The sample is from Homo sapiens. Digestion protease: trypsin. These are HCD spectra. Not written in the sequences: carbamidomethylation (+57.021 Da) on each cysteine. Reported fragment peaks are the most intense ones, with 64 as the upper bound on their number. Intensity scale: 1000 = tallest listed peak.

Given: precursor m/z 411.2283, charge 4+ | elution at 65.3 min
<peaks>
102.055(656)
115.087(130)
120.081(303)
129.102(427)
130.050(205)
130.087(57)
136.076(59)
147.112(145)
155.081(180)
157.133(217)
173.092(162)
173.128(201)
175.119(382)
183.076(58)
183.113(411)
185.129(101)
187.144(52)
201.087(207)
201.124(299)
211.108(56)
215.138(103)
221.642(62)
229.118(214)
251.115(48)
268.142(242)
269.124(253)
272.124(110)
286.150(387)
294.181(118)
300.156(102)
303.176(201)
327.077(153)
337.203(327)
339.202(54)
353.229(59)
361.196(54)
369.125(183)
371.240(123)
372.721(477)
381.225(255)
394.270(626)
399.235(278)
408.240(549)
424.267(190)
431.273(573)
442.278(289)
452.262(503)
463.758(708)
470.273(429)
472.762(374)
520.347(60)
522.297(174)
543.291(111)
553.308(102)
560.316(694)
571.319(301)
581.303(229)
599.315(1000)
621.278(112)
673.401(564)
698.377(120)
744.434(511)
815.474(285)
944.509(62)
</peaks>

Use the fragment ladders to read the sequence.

The 4+ precursor ion, m/z 411.2283, has neutral mass 1640.884 Da.

y ladder, starting at 19.018 for water plus a proton, read from the C-terminus:
y1 175.119: +156.101 = R
y2 303.176: +128.057 = Q
y3 431.273: +128.097 = K
y4 560.316: +129.043 = E
y5 673.401: +113.085 = L/I
y6 744.434: +71.033 = A
y7 815.474: +71.040 = A
y8 944.509: +129.035 = E
Gap from the last y ion to MH+: 697.38 = residues not identified by this step

b ladder, read from the N-terminal end, beginning with a proton (1.007):
b2 286.150: +285.143 = a gap, perhaps E + R, or V + W
b3 399.235: +113.085 = L/I
b4 470.273: +71.038 = A
b5 599.315: +129.042 = E
b6 698.377: +99.062 = V

Sequence with mass gaps: [285.143 Da]LAEVEAALEKQR. L is written for L/I.

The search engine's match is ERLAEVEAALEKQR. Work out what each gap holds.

ER weighs 285.144, for the gap of 285.143.
Total: 1640.885 Da calculated, 1640.884 Da from the precursor.

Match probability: 0.99
Fragment annotation: 175.119 y1+ | 303.176 y2+ | 431.273 y3+ | 560.316 y4+ | 673.401 y5+ | 337.203 y5++ | 744.434 y6+ | 372.721 y6++ | 815.474 y7+ | 408.240 y7++ | 944.509 y8+ | 472.762 y8++ | 522.297 y9++ | 286.150 b2+ | 399.235 b3+ | 470.273 b4+ | 599.315 b5+ | 698.377 b6+ | 543.291 y4-NH3+ | 463.758 y8-H2O++ | 268.142 b2-H2O+ | 269.124 b2-NH3+ | 381.225 b3-H2O+ | 452.262 b4-H2O+ | 581.303 b5-H2O+ | 102.055 a1+ | 371.240 a3+ | 442.278 a4+ | 571.319 a5+ | 157.133 internal LA-CO | 173.092 internal AE-CO | 183.076 internal AE-H2O | 185.129 internal LA | 201.087 internal AE | 201.124 internal EV-CO | 211.108 internal EV-H2O | 229.118 internal EV | 272.124 internal EAA | 300.156 internal AEV